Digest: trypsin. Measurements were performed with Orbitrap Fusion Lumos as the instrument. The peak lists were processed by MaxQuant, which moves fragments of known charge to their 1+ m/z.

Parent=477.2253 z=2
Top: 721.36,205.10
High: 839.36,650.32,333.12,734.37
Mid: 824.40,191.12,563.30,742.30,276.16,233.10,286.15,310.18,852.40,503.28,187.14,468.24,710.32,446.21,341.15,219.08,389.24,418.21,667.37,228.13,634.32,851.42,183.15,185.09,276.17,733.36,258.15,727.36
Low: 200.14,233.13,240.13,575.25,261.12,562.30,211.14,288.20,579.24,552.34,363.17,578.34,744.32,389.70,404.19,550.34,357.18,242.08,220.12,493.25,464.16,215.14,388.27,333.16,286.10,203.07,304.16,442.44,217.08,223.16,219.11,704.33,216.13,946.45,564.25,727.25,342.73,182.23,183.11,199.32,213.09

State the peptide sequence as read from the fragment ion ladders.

At charge 2+, a precursor m/z of 477.2253 gives a neutral mass of 952.436 Da.

y series, C-terminal end first, starting from the mass of water plus a proton (19.018):
y2 276.16: +257.14 = a gap that fits E + K, or R + T (order open)
y3 389.24: +113.08 = L/I
y4 503.28: +114.04 = N
y5 634.32: +131.04 = M
y6 721.36: +87.04 = S
y7 852.40: +131.04 = M
Whole peptide (MH+) minus the last y ion: 101.04 = T

Sequence with mass gaps: TMSMNL[257.14]. Any L could be I.

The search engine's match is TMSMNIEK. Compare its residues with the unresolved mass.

257.14 = EK (calculated 257.138)
Whole peptide: calculated 952.436 Da, measured 952.436.

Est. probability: 99%
Assigned peaks: 276.16 [y2], 389.24 [y3], 503.28 [y4], 634.32 [y5], 721.36 [y6], 852.40 [y7], 233.10 [b2], 258.15 [y2-H2O], 704.33 [y6-NH3], 205.10 [a2], 333.12 [internal-SMN], 357.18 [internal-NIE], 446.21 [internal-SMNI], 464.16 [internal-MSMN]